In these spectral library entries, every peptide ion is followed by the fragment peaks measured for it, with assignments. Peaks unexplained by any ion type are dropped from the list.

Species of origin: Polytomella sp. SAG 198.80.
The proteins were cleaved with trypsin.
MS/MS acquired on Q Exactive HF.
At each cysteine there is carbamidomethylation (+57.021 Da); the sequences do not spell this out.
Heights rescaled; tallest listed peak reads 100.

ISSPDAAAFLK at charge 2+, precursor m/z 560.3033
120.080 17 imm(F)
129.102 24 y1-18
147.112 15 y1
173.128 10 a2
183.112 12 b2-18
201.122 11 b2
214.117 50 internal AAA
260.195 14 y2
270.143 12 b3-18
355.158 18 internal PDAA
407.265 22 y3
416.729 39 y8(2+)
426.195 16 internal PDAAA
478.300 20 y4
549.341 21 y5
573.263 28 internal PDAAAF
620.371 56 y6
735.398 100 y7
832.448 92 y8
919.482 63 y9
1006.514 79 y10
Match probability: 99%

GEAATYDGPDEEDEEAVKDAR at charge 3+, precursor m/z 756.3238
187.072 11 b2
246.156 23 y2
258.109 16 b3
361.183 10 y3
489.278 16 y4
588.344 10 y5
645.794 13 y11(2+)
751.836 45 y13(2+)
771.341 8 y14-18(2+)
780.344 100 y14(2+)
788.427 23 y7
837.853 49 y15(2+)
917.475 35 y8
1032.500 60 y9
1161.547 79 y10
1290.579 35 y11
1405.609 44 y12
Match probability: 99%

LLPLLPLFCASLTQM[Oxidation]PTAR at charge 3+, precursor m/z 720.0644
120.081 11 imm(F)
133.043 2 imm(C(cam))
175.118 7 y1
199.180 10 a2
227.175 7 b2
319.104 3 internal CAS
324.228 26 b3
358.211 7 internal PLF
421.282 8 internal PLLP
427.232 12 y4-17
437.312 11 b4
444.255 39 y4
527.292 23 y5-64
534.362 21 internal PLLPL
550.397 12 b5
589.277 9 internal PLFCA
591.290 24 y5
655.350 46 y6-64
681.427 27 internal PLLPLF
756.397 100 y7-64
820.391 94 y7
869.478 26 y8-64
933.477 32 y8
956.506 59 y9-64
1020.508 32 y9
1027.546 36 y10-64
1187.580 46 y11-64
Match probability: 99%